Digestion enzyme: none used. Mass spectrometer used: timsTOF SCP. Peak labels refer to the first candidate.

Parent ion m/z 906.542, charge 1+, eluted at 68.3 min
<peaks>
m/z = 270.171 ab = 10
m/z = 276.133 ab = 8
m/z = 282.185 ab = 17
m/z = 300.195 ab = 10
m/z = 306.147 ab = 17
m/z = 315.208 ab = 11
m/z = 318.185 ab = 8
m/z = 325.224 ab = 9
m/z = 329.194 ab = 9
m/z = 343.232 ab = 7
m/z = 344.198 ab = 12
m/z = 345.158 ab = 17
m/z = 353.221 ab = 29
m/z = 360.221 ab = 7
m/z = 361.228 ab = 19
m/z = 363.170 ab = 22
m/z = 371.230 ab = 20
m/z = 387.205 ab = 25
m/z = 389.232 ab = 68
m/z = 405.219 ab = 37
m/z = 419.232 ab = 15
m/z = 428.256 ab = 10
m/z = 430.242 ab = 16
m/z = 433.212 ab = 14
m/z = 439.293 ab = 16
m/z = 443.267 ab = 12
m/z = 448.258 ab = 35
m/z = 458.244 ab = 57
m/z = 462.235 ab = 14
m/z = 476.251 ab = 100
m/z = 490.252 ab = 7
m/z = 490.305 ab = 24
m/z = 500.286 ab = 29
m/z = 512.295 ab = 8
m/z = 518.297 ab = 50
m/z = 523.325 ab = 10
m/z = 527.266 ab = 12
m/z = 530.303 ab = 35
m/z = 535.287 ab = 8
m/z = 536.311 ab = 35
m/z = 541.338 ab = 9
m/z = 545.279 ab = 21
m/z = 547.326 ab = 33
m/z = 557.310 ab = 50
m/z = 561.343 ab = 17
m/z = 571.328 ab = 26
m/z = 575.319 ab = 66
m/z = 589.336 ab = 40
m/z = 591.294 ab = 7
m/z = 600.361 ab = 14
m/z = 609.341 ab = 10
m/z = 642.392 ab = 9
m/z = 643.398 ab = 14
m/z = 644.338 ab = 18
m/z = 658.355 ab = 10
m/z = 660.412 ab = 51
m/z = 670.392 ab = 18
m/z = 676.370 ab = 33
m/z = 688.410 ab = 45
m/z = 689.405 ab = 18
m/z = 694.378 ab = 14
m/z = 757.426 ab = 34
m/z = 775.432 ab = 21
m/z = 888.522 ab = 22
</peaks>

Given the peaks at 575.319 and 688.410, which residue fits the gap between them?
Gap 113.091: leucine or isoleucine (L/I), residue mass 113.084.

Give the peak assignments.
y_4	389.232
y_5	536.311
y_7	694.378
b_3	300.195
b_4	371.230
b_5	518.297
b_6	575.319
b_7	688.410
b_8	775.432
y_6-H2O	589.336
y_7-H2O	676.370
b_4-H2O	353.221
b_5-H2O	500.286
b_6-H2O	557.310
b_7-H2O	670.392
b_8-H2O	757.426
a_4	343.232
a_5	490.305
a_6	547.326
a_7	660.412
prec-H2O	888.522
internal AFG	276.133
internal SAF	306.147
internal FGL	318.185
internal SAFG	363.170
internal VSAF	405.219
b_7 isotope	689.405

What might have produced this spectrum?
1) IVSAFGLSI (95%)

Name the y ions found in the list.
y4, y5 and y7.

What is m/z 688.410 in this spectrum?
The peak at m/z 688.410 belongs to b_7, i.e. the first 7 residues (IVSAFGL), charge 1+.

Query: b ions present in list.
b3, b4, b5, b6, b7 and b8.